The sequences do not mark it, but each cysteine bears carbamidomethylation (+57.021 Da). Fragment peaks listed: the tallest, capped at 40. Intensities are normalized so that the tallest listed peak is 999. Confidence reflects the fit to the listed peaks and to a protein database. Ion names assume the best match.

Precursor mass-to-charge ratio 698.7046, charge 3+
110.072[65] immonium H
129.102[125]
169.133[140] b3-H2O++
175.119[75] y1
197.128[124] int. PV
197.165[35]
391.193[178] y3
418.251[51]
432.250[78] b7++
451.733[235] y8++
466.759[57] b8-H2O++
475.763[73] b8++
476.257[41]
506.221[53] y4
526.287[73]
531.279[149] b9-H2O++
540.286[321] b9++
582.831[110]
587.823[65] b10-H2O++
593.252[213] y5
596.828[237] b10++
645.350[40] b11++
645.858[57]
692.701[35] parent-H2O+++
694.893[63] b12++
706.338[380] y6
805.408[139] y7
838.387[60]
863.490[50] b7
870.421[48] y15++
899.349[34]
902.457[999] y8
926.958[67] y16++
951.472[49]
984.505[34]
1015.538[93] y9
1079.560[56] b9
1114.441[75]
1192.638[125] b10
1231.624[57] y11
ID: KLLHSFHSELPVLSDSER - high, 99%
Mods: none
Theoretical neutral mass: 2093.0906 Da
Precursor mass error: +0.7 ppm
From protein: Nuclear pore complex protein Nup88 (NUP88, Q99567)
Location: 642-659
Species: Homo sapiens
Observed mass: 2093.092 Da
Stretches of unproven order: K1-L2, H4-H7, S16-E17

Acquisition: The analysed material came from Homo sapiens. The protease here was trypsin. Dissociation method: HCD.